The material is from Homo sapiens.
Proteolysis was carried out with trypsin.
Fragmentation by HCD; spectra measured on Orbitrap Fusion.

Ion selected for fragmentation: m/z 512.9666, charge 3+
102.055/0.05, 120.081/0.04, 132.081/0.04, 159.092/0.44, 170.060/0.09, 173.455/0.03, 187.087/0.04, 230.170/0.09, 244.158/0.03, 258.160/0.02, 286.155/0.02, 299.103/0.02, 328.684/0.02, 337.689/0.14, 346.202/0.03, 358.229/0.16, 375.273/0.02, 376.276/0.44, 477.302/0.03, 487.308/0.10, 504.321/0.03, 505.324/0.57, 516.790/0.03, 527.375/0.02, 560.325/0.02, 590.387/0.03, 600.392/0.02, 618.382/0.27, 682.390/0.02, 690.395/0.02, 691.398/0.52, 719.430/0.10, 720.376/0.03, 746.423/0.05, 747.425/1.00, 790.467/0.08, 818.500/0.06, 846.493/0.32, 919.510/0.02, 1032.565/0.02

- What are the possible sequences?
  (tmt)-QFLEVWEK(tmt)
Conf.: 0.99

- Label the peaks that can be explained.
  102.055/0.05 [immonium E], 120.081/0.04 [immonium F], 132.081/0.04 [n/a], 159.092/0.44 [immonium W], 170.060/0.09 [n/a], 173.455/0.03 [n/a], 187.087/0.04 [n/a], 230.170/0.09 [whole tag], 244.158/0.03 [y2-18^2], 258.160/0.02 [VW-28 internal], 286.155/0.02 [VW internal], 299.103/0.02 [n/a], 328.684/0.02 [n/a], 337.689/0.14 [y3-17^2], 346.202/0.03 [y3^2], 358.229/0.16 [b1], 375.273/0.02 [n/a], 376.276/0.44 [y1], 477.302/0.03 [a2], 487.308/0.10 [y2-18], 504.321/0.03 [n/a], 505.324/0.57 [y2], 516.790/0.03 [n/a], 527.375/0.02 [n/a], 560.325/0.02 [n/a], 590.387/0.03 [a3], 600.392/0.02 [n/a], 618.382/0.27 [b3], 682.390/0.02 [n/a], 690.395/0.02 [n/a], 691.398/0.52 [y3], 719.430/0.10 [a4], 720.376/0.03 [n/a], 746.423/0.05 [n/a], 747.425/1.00 [b4], 790.467/0.08 [y4], 818.500/0.06 [a5], 846.493/0.32 [b5], 919.510/0.02 [y5], 1032.565/0.02 [b6]